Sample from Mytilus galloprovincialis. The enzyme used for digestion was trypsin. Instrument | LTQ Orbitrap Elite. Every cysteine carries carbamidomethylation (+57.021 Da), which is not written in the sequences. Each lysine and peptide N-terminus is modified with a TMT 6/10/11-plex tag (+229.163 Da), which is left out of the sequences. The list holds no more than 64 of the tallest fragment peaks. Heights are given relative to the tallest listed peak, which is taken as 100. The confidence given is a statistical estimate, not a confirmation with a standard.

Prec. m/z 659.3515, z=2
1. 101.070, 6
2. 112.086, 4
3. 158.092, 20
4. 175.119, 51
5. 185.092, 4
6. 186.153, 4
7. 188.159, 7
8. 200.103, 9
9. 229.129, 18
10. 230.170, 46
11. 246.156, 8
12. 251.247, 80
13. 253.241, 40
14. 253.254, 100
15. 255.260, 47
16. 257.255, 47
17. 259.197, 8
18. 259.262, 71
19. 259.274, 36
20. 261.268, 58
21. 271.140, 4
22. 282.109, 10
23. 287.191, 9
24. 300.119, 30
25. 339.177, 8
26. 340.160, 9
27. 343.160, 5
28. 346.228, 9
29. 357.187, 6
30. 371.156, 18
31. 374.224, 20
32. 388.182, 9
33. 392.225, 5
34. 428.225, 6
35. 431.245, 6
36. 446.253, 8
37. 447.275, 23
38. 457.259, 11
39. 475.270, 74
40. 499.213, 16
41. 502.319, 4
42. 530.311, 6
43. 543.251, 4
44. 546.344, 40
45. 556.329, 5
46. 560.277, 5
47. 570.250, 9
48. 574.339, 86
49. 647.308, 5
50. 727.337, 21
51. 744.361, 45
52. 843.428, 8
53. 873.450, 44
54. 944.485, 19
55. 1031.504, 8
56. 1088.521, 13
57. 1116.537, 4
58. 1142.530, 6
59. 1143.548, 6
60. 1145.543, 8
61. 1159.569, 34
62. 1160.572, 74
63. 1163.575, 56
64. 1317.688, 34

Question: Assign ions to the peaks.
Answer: 101.070 = Q immonium, 112.086 = R-NH3 immonium, 158.092 = y1-NH3, 175.119 = y1, 229.129 = y2-NH3, 230.170 = whole tag, 246.156 = y2, 259.197 = a1, 271.140 = int(AQA), 282.109 = int(PSD-H2O), 287.191 = b1, 300.119 = int(PSD), 346.228 = a2, 357.187 = y3-NH3, 371.156 = int(PSDA), 374.224 = b2, 428.225 = y4-NH3, 447.275 = a3, 457.259 = b3-H2O, 475.270 = b3, 499.213 = int(PSDAQ), 543.251 = y5-NH3, 546.344 = a4, 556.329 = b4-H2O, 560.277 = y5, 570.250 = int(PSDAQA), 574.339 = b4, 647.308 = y6, 727.337 = y7-NH3, 744.361 = y7, 843.428 = y8, 873.450 = b7, 944.485 = b8, 1031.504 = y10, 1317.688 = prec

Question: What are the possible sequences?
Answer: GSTVPSDAQAR (0.99)

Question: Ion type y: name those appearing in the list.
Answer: y1, y2, y5, y6, y7, y8 and y10.

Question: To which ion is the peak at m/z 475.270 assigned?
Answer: The peak at m/z 475.270 is assigned to b3, which represents the first 3 residues (GST), charge 1+.

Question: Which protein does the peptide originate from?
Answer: LisH domain-containing protein (MGAL_10B076259, A0A8B6CVC7), residues 7 to 17.